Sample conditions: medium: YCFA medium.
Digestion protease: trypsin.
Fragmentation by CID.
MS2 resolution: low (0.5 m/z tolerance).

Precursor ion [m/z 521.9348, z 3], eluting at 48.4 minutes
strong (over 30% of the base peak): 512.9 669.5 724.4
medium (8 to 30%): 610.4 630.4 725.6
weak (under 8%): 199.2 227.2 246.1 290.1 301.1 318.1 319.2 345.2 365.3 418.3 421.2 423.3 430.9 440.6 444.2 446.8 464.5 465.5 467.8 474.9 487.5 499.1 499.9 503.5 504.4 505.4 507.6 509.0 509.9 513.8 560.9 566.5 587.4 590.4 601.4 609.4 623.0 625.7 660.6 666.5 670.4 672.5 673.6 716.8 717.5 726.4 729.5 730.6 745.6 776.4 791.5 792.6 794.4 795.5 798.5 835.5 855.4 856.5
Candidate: DKEDLAYVDAVTPK (prob. 99%)
Monoisotopic mass: 1562.7828 Da; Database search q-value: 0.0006; Observed mass: 1562.783 Da; Residues whose order the peaks leave open: K2-A6, D9-A10, T12-K14
Matched peaks:
| m/z | ion |
|---|---|
| 724.4 | y13++ |
| 630.4 | y6 |
| 610.4 | b11++ |
| 467.8 | b8++ |
| 835.5 | b7 |
| 560.9 | b10++ |
| 672.5 | b6 |
| 446.8 | y8++ |
| 729.5 | y7 |
| 418.3 | b7++ |
| 365.3 | y7++ |
| 730.6 | y7 isotope |
| 673.6 | b6 isotope |